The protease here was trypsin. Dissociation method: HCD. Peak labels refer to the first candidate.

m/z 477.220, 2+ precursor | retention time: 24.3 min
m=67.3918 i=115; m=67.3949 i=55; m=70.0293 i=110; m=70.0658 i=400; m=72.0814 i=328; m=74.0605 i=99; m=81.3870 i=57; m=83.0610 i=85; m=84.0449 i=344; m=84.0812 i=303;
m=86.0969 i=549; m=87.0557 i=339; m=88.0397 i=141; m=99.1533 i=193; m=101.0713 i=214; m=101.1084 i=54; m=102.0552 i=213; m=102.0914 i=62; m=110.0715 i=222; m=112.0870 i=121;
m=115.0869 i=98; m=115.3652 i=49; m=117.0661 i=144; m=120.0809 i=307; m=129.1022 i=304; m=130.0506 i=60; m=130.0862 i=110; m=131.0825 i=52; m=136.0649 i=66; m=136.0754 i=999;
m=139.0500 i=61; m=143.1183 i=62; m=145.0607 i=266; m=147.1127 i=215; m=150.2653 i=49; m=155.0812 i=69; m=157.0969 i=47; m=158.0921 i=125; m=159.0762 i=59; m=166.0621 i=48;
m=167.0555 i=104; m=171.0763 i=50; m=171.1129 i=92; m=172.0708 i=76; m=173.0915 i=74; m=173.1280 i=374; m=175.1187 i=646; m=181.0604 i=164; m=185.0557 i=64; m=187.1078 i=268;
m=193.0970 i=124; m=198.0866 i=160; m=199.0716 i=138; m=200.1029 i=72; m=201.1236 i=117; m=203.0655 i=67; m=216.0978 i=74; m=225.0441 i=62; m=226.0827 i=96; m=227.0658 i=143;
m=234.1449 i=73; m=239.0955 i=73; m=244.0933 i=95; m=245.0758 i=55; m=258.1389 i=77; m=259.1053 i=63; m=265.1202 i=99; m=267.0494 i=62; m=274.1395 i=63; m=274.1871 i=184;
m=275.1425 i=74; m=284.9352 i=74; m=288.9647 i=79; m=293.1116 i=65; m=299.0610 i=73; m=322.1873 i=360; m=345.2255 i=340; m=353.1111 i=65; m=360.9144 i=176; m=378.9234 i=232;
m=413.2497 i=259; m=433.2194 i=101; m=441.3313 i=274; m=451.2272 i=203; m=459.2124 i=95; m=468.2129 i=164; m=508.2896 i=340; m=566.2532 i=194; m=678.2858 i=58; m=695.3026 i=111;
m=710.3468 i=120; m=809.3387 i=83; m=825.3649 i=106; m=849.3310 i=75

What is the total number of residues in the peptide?
8 residues long.

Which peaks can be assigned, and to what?
72.0814: immonium V, 84.0449: immonium Q-NH3, 88.0397: immonium D, 101.0713: a1, 112.0870: immonium R-NH3, 136.0754: immonium Y, 158.0921: y1-NH3, 175.1187: y1, 216.0978: a2, 226.0827: b2-H2O, 227.0658: b2-NH3, 244.0933: b2, 274.1871: y2, 345.2255: y3, 468.2129: prec-H2O^2+, 508.2896: y4, 710.3468: y6, 825.3649: y7

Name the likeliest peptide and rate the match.
QDSDYAVR
Est. probability: 99%
Likely co-fragmented peptide: SGNEDEFR/2 at m/z 477.20, with 145.0607: b2, 259.1053: b3, 322.1873: y2, 451.2272: y3, 566.2532: y4, 695.3026: y5, 809.3387: y6